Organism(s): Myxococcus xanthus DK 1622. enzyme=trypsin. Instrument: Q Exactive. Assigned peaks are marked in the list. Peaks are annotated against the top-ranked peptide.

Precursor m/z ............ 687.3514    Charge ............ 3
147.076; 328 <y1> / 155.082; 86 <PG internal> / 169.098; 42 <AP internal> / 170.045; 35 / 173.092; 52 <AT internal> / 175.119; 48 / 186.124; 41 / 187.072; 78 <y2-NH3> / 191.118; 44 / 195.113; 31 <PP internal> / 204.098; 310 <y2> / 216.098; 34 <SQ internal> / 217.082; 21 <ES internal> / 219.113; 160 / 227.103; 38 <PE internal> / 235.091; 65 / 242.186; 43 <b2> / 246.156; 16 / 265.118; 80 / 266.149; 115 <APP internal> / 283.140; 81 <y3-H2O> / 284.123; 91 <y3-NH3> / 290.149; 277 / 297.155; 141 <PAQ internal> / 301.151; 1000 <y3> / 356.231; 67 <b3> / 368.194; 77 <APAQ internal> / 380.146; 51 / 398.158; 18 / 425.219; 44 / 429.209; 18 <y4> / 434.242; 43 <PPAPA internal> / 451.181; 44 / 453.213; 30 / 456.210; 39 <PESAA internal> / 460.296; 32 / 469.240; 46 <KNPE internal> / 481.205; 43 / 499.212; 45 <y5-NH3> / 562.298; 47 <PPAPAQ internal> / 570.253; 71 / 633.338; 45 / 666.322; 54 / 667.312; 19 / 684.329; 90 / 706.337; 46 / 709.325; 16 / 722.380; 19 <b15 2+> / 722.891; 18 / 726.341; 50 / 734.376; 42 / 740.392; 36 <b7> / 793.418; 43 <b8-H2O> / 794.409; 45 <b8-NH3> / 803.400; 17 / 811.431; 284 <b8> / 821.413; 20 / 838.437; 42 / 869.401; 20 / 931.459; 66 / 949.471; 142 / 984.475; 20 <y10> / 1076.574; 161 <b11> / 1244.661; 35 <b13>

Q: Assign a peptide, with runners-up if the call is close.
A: LKNPESAAPPAPAQATSQPGQ (99%)

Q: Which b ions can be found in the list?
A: b2, b3, b7, b8, b11, b13 and b15.

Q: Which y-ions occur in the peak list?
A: y1, y2, y3, y4 and y10.

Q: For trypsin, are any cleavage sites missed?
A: missed=1; after K2.

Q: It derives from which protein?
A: Uncharacterized protein (MXAN_4024, Q1D570), residues 308 to 328.